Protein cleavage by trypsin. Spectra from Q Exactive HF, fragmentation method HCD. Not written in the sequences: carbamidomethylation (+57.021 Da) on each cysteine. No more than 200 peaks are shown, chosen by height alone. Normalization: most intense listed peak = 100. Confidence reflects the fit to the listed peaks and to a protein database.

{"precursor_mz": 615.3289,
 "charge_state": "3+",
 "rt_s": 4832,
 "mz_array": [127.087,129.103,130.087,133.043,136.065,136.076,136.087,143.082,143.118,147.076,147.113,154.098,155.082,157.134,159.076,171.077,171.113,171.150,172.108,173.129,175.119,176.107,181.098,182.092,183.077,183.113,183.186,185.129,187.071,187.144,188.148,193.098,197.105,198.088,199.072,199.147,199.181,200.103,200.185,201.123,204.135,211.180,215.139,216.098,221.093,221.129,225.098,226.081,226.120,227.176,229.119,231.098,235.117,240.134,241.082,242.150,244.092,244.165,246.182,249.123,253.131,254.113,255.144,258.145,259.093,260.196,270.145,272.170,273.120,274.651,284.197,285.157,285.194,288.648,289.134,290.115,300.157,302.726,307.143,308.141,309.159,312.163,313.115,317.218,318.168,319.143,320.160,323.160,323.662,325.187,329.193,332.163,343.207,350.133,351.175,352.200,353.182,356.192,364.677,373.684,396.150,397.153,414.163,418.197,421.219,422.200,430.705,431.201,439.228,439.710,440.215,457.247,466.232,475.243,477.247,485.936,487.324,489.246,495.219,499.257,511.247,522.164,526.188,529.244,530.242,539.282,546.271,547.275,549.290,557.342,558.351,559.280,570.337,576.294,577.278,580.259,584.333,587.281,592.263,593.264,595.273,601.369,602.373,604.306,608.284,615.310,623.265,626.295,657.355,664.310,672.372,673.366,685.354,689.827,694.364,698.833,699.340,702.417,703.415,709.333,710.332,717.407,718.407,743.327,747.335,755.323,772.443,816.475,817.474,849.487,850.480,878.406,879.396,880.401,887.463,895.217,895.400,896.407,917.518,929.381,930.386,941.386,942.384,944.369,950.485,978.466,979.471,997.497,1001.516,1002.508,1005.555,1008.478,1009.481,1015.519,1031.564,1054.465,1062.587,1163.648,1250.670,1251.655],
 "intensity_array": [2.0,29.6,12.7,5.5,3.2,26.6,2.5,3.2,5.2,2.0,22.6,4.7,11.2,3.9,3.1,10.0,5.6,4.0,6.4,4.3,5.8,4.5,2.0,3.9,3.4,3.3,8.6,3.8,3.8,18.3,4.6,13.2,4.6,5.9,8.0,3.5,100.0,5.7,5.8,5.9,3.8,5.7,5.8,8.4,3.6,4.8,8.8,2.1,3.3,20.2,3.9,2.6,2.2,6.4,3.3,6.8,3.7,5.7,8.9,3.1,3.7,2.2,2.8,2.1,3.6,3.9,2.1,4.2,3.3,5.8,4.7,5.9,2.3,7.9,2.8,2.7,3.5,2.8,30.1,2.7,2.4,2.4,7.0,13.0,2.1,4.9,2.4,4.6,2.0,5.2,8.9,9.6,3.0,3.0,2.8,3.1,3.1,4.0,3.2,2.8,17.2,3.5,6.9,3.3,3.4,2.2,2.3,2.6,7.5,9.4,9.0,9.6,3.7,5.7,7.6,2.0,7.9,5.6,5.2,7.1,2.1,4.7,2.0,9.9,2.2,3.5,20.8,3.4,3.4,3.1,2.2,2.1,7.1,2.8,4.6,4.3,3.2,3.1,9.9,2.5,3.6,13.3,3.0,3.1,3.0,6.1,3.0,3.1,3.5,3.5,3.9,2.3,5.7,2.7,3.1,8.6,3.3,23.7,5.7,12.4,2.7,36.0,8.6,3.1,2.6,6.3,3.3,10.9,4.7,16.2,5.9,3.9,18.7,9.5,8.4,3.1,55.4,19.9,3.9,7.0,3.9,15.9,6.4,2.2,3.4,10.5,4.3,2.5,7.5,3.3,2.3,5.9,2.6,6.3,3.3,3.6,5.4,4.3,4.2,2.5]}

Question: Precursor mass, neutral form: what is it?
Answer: Subtract 1.00728 from the m/z and multiply the result by 3: 1842.965 Da.

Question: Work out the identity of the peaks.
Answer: 147.113: y(1) | 246.182: y(2) | 317.218: y(3) | 487.324: y(5) | 244.165: y(5)^2+ | 601.369: y(6) | 702.417: y(7) | 849.487: y(8) | 1062.587: y(11) | 1163.648: y(12) | 1250.670: y(13) | 694.364: y(14)^2+ | 200.103: b(2) | 457.247: b(5) | 129.103: y(1)-H2O | 130.087: y(1)-NH3 | 584.333: y(6)-NH3 | 182.092: b(2)-H2O | 183.077: b(2)-NH3 | 253.131: b(3)-H2O | 254.113: b(3)-NH3 | 352.200: b(4)-H2O | 353.182: b(4)-NH3 | 439.228: b(5)-H2O | 576.294: b(6)-H2O | 577.278: b(6)-NH3 | 288.648: b(6)-H2O^2+ | 664.310: b(7)-NH3 | 332.163: b(7)-H2O^2+ | 878.406: b(10)-H2O | 879.396: b(10)-NH3 | 439.710: b(10)-H2O^2+ | 978.466: b(11)-NH3 | 489.246: b(11)-H2O^2+ | 698.833: b(15)-H2O^2+ | 172.108: a(2) | 198.088: internal TGG-H2O | 216.098: internal TGG | 240.134: internal AVS-H2O | 242.150: internal AAV | 258.145: internal AVS | 273.120: internal TNG | 284.197: internal LAV | 285.157: internal NGL | 356.192: internal NGLA | 440.215: b(10)-H2O^2+ M+1 | 602.373: y(6) M+1 | 699.340: b(15)-H2O^2+ M+1 | 703.415: y(7) M+1 | 880.401: b(10)-NH3 M+1 | 979.471: b(11)-NH3 M+1

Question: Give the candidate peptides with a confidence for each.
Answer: QAAVSHSTGGVFTNGLAVK
Probability correct: 99%

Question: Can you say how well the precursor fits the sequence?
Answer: The error is +3.3 ppm relative to the theoretical m/z of 615.3269.

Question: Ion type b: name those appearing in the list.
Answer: b2 and b5.